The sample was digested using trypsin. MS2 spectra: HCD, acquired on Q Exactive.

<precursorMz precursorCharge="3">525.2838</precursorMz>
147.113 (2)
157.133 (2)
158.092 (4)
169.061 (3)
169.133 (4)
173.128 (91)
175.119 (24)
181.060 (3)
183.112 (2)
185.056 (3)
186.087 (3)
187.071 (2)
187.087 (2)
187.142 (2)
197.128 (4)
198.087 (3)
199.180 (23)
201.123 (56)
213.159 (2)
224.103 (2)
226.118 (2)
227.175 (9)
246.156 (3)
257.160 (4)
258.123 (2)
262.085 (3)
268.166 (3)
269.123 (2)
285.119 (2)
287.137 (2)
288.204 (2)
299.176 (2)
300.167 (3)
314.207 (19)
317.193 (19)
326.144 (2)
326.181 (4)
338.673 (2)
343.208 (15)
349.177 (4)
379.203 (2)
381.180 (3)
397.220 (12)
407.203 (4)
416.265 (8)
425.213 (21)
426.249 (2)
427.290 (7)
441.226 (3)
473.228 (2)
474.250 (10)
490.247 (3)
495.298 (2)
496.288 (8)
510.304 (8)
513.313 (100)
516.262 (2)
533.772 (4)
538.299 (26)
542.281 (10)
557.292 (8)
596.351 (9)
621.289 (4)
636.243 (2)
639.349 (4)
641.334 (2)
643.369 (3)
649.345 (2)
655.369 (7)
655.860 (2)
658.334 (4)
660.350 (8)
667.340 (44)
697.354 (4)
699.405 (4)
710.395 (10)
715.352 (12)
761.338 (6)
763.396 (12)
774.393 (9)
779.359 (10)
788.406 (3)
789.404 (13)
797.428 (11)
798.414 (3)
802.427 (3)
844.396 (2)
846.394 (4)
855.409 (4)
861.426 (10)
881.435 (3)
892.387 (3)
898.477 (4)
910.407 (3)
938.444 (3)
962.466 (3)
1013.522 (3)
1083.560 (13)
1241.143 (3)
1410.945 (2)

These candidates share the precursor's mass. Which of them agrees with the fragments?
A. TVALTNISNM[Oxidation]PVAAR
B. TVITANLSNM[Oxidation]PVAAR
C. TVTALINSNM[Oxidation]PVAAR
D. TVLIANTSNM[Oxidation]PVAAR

Option D, TVLIANTSNM[Oxidation]PVAAR. The number of matched b and y ions is 10 for A, 11 for B, 10 for C and 13 for D.

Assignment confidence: 0.99
Matched peaks: y1-NH3 = 158.092, int. PV-CO = 169.133, a2 = 173.128, y1 = 175.119, b2-H2O = 183.112, int. AN = 186.087, int. PV = 197.128, int. LI-CO = 199.180, b2 = 201.123, int. VL = 213.159, int. LI = 227.175, y2 = 246.156, y5^2 = 257.160, int. NM[Oxidation] = 262.085, int. PVA = 268.166, int. ANT-H2O = 269.123, int. ANT = 287.137, y3-NH3 = 300.167, b3 = 314.207, y3 = 317.193, y4 = 416.265, b4 = 427.290, y9-NH3^2 = 473.228, y5-NH3 = 496.288, y5 = 513.313, y6-CH4SO = 596.351, y6 = 660.350, y7-CH4SO = 710.395, y7 = 774.393, y8-CH4SO = 797.428, y8-NH3 = 844.396, y8 = 861.426, y9-CH4SO = 898.477, y9 = 962.466, y11-CH4SO = 1083.560